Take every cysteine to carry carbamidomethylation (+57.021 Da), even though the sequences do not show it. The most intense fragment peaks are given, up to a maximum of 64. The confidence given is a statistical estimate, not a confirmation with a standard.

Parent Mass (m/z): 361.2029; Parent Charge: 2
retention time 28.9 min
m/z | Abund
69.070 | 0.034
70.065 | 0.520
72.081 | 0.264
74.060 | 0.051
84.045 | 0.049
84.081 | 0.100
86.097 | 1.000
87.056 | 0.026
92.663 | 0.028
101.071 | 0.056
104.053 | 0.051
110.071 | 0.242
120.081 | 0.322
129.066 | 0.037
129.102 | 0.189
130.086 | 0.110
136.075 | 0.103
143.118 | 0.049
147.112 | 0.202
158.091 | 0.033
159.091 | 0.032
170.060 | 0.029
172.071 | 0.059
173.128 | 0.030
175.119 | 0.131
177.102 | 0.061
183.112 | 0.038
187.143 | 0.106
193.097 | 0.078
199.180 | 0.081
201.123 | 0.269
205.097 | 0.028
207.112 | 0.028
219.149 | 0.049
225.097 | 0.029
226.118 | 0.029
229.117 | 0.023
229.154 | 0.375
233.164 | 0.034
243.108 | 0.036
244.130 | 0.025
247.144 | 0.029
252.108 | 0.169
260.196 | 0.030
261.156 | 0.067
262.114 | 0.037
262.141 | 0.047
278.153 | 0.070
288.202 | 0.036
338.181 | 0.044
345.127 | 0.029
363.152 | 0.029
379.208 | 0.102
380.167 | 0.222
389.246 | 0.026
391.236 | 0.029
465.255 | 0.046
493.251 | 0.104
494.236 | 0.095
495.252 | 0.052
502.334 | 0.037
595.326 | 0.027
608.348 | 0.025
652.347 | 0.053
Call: unknown
Neutral mass: 720.391 Da

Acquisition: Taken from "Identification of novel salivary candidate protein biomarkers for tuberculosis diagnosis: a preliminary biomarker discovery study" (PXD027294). Taxonomy: Homo sapiens. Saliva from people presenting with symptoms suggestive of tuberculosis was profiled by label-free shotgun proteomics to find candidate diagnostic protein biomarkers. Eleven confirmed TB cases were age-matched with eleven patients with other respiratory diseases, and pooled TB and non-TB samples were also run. Sample conditions: material: saliva. The sample was digested using trypsin. MS2 spectra: HCD, acquired on Q Exactive.